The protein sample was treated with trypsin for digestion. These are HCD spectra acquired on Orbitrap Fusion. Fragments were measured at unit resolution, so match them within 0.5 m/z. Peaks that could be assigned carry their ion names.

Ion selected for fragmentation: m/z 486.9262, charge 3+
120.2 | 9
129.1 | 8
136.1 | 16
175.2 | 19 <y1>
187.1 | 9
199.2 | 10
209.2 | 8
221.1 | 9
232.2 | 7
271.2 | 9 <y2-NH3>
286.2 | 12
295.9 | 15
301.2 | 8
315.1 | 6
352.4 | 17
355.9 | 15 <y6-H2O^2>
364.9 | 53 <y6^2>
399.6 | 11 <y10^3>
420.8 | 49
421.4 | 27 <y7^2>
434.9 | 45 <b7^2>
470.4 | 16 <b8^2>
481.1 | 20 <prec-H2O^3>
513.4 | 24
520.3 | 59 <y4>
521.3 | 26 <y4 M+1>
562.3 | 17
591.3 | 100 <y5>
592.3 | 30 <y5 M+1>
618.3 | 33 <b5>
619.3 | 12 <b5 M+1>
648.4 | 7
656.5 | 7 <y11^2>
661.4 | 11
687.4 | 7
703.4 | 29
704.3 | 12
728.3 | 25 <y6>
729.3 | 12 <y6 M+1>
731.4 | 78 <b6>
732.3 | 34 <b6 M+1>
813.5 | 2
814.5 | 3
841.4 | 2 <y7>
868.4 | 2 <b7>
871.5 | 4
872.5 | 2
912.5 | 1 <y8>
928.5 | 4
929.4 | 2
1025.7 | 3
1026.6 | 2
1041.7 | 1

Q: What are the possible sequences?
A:
* FDRQALHATMLR [99%]

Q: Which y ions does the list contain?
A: y1, y4, y5, y6, y7, y8, y10 and y11.